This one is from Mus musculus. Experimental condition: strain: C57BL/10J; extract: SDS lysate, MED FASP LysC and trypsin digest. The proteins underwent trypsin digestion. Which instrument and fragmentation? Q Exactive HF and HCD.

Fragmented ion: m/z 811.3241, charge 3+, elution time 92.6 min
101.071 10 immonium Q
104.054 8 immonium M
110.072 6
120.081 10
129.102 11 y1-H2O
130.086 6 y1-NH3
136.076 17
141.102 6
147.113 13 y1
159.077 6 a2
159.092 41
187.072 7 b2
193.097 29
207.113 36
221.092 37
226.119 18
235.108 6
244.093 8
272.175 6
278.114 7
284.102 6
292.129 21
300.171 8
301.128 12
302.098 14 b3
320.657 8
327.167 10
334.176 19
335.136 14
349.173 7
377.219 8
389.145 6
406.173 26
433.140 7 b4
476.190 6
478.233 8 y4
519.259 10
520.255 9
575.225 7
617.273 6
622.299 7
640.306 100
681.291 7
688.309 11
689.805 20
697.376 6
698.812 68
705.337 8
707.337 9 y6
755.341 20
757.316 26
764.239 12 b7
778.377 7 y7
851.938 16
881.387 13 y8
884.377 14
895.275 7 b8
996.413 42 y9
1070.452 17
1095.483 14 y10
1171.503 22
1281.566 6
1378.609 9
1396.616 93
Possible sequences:
- N[Deamidated]ADMSEDMQQDAVDCATQAMEK - 0.85
- anything else - 0.15
Theoretical neutral mass: 2430.9284 Da
Bonds covered: 12 of 21
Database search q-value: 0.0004
Species: Mus musculus
Precursor neutral mass: 2430.950 Da